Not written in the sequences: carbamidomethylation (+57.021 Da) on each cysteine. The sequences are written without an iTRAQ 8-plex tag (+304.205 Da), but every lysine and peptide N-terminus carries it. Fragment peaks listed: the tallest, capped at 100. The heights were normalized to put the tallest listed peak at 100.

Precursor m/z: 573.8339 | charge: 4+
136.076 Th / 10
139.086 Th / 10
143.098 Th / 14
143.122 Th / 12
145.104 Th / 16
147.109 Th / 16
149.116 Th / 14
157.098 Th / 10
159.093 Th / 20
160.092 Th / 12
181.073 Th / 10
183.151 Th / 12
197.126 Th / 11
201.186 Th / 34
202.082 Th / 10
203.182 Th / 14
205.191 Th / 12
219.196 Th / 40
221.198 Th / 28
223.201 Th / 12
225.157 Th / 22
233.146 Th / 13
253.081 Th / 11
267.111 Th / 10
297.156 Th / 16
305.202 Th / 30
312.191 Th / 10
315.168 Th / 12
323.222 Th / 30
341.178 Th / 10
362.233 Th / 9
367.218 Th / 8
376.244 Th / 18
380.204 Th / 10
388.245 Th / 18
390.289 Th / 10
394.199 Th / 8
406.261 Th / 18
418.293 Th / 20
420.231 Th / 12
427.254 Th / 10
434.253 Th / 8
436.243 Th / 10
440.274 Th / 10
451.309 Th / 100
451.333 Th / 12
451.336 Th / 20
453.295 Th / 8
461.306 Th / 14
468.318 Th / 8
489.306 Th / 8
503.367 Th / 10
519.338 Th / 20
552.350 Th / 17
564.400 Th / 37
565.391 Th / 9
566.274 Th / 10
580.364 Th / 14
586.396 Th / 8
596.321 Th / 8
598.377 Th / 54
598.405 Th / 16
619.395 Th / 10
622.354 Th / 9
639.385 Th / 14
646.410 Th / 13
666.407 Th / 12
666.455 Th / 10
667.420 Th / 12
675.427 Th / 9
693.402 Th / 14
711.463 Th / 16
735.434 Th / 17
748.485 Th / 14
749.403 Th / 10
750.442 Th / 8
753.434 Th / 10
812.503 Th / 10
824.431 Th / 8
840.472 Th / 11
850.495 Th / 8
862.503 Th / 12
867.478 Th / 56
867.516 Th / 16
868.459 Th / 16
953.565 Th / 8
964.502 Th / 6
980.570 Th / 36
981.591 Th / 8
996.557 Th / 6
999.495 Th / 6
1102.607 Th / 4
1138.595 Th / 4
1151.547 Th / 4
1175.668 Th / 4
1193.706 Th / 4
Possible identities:
1. TLFSNIVLSGGSTLFK (confident)
Molecular formula: C92[13C]14H174N24[15N]2O29 | Error: -12.4 ppm | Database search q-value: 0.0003 | Protein: Actin related protein 1A (ACTR1A, A0ABI7XAL7) | Observed mass: 2291.306 Da | Order not shown by the fragments: V7-S12
Peak assignments: b1 406.261; y1 451.309; b2 519.338; y2 598.377; b3 666.407; y3 711.463; b4-H2O 735.434; b4 753.434; y4 812.503; b5 867.478; b6 980.570; y7-NH3 996.557; b8-NH3 1175.668

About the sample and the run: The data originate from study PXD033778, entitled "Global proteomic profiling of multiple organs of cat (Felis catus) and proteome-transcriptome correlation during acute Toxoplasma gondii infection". Biological source: Felis catus. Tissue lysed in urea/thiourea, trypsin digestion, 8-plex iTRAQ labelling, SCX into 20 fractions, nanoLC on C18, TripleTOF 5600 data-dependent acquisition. Digestion enzyme: trypsin. The experiment used TripleTOF 5600 as its mass spectrometer.